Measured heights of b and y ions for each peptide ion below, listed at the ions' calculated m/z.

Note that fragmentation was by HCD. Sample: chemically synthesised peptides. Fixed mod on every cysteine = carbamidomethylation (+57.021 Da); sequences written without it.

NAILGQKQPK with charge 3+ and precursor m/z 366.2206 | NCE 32
  399.745/100 [y7²⁺]
  343.203/97 [y6²⁺]
  244.166/56 [y2]
  685.399/39 [y6]
  500.319/21 [y4]
  186.087/20 [b2]
  147.113/13 [y1]
  299.171/10 [b3]
  798.483/10 [y7]
  372.224/10 [y3]
  456.287/9 [y8²⁺]
  628.378/6 [y5]
  314.692/5 [y5²⁺]
  250.663/2 [y4²⁺]
  491.806/1 [y9²⁺]
  412.255/1 [b4]
  122.586/1 [y2²⁺]
  186.616/1 [y3²⁺]

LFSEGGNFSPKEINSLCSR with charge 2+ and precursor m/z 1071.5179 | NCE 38
  1203.615/100 [y10]
  1290.647/51 [y11]
  849.425/47 [y7]
  978.467/41 [y8]
  736.341/41 [y6]
  175.119/30 [y1]
  261.160/23 [b2]
  622.298/12 [y5]
  422.182/10 [y3]
  602.311/10 [y10²⁺]

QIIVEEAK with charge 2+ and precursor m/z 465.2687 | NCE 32
  688.388/100 [y6]
  575.304/97 [y5]
  147.113/81 [y1]
  476.235/59 [y4]
  218.150/58 [y2]
  347.193/21 [y3]
  242.150/13 [b2]
  344.697/4 [y6²⁺]
  288.155/3 [y5²⁺]

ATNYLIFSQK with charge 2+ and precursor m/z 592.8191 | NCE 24
  735.440/100 [y6]
  622.356/89 [y5]
  1012.546/74 [y8]
  509.272/65 [y4]
  898.503/55 [y7]
  362.203/34 [y3]
  173.092/28 [b2]
  450.198/27 [b4]
  287.135/24 [b3]
  563.282/24 [b5]
  506.777/15 [y8²⁺]
  676.366/13 [b6]
  557.301/12 [y9²⁺]
  147.113/7 [y1]
  823.435/5 [b7]
  275.171/4 [y2]
  449.755/3 [y7²⁺]
  1113.594/3 [y9]
  1038.526/1 [b9]
  910.467/1 [b8]